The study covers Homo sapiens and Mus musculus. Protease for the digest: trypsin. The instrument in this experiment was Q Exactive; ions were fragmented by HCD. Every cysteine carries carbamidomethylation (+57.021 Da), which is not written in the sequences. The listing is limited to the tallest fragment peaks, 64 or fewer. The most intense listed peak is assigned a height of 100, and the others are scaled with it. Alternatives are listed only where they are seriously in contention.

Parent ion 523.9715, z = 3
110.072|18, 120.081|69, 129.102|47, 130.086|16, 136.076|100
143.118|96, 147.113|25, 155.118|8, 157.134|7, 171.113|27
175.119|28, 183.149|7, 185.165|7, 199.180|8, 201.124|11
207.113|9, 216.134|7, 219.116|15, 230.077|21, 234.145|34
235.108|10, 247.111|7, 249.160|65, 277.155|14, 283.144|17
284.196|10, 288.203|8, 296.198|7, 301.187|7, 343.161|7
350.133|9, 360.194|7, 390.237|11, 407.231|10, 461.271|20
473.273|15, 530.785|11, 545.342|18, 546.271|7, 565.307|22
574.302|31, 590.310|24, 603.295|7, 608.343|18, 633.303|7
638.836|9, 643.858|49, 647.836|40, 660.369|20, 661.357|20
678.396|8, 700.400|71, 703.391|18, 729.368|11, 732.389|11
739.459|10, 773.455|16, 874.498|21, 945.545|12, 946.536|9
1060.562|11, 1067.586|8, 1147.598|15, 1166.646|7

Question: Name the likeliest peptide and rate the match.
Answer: GILALRDVAAEAGVSK
Confidence: 0.99

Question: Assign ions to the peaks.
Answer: 147.113 is y1, 234.145 is y2, 390.237 is y4, 461.271 is y5, 590.310 is y6, 661.357 is y7, 732.389 is y8, 608.343 is y12++, 643.858 is y13++, 700.400 is y14++, 171.113 is b2, 284.196 is b3, 739.459 is b7, 129.102 is y1-H2O, 130.086 is y1-NH3, 216.134 is y2-H2O, 407.231 is y9-H2O++, 660.369 is b14-NH3++, 703.391 is b15-H2O++, 143.118 is a2, 343.161 is int. AAEA

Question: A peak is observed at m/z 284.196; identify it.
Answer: m/z 284.196 is identified as b3, representing the first 3 residues (GIL), charge 1+.

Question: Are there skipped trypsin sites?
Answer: Cleavage did not occur after R6; the total is 1.

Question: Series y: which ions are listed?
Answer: y1, y2, y4, y5, y6, y7, y8, y12, y13 and y14.

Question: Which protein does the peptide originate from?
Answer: Cartilage acidic protein 1 (CRTAC1, Q9NQ79, Homo sapiens), residues 221 to 236; number of other genes with the same peptide: 1.